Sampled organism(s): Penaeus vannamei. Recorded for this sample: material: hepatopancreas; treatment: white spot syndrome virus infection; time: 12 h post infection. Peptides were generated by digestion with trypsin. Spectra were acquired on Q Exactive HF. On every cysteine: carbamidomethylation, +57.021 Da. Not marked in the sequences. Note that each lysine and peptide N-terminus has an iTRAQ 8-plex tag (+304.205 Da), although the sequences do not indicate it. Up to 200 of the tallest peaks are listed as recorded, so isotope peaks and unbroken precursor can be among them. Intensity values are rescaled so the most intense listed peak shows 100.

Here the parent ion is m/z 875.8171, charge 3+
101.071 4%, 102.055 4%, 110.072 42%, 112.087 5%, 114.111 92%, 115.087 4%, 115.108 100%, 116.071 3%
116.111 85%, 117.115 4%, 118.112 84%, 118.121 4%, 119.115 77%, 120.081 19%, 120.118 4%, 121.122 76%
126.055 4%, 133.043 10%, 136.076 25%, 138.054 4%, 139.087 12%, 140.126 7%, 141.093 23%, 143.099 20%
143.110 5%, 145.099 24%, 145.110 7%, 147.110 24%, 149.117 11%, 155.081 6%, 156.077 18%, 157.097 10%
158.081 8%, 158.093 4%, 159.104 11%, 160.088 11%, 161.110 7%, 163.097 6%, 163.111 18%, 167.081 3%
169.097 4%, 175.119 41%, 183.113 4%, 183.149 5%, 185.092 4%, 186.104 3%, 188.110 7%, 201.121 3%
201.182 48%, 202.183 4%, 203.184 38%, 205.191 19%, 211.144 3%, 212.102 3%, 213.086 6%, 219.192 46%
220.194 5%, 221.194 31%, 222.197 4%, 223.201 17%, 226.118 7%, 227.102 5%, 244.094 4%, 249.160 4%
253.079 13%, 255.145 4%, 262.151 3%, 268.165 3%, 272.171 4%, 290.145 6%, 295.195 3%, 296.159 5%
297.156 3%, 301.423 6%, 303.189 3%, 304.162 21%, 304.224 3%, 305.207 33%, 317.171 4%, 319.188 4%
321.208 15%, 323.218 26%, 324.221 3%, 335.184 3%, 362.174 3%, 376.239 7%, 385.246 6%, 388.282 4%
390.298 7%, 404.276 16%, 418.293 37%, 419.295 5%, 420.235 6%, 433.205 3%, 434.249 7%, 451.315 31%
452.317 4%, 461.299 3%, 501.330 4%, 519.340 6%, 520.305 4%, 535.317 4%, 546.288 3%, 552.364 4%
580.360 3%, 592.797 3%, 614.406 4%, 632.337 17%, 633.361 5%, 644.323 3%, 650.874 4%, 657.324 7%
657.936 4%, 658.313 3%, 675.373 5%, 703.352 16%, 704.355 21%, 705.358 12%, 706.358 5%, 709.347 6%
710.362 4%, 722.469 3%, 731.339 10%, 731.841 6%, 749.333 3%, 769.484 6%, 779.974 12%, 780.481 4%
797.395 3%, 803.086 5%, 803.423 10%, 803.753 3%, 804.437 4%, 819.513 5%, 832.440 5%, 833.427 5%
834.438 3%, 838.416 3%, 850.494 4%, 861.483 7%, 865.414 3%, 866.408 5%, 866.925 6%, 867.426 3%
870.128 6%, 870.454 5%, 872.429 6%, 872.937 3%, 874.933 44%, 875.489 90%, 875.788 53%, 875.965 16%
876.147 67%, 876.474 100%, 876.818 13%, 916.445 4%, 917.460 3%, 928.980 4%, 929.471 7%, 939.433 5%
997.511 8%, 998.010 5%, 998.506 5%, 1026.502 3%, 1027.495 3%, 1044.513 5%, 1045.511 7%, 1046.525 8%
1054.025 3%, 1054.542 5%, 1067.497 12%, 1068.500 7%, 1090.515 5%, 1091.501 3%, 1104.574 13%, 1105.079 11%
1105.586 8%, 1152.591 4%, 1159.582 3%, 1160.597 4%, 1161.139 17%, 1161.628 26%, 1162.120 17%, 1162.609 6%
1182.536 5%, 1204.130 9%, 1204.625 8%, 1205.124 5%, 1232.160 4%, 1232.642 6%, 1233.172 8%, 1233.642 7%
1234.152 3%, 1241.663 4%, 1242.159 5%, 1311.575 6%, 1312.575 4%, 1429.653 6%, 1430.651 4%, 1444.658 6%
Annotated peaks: 175.119 y1 +R, 304.162 y2 +E, 433.205 y3 +E, 546.288 y4 +L, 709.347 y5 +Y, 939.433 y7 +TE, 1067.497 y8 +Q, 1182.536 y9 +D, 1311.575 y10 +E, 872.429 y11++ +K, 928.980 y12++ +L, 997.511 y13++ +H, 1104.574 y15++ +TL, 418.293 b1 +I, 519.340 b2 +T, 769.484 b4 +LH, 385.246 b4++, 657.936 b6++ +LK, 722.469 b7++ +E, 779.974 b8++ +D, 158.093 y1-NH3, 501.330 b2-H2O, 614.406 b3-H2O, 376.239 b4-H2O++, 390.298 a1, 870.128 precursor-NH3+++, 101.071 Imm-Q, 102.055 Imm-E, 110.072 Imm-H, 112.087 Imm-R-NH3, 136.076 Imm-Y, 114.111 reporter ion, 115.108 reporter ion, 116.111 reporter ion, 117.115 reporter ion, 118.112 reporter ion, 118.121 reporter ion, 119.115 reporter ion, 120.118 reporter ion, 121.122 reporter ion, 419.295 b1 M+1, 780.481 b8++ M+1, 870.454 precursor-NH3+++ M+1, 872.937 y11++ M+1, 998.010 y13++ M+1, 998.506 y13++ M+2, 1068.500 y8 M+1, 1105.079 y15++ M+1, 1105.586 y15++ M+2, 1312.575 y10 M+1
Candidate: ITLHLKEDQTEYLEER, secure, 99%
Mass error: +0.9 ppm | Share of listed intensity explained: 36% | Bond coverage: 14 of 15 | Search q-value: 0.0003 | Precursor neutral mass: 2624.429 Da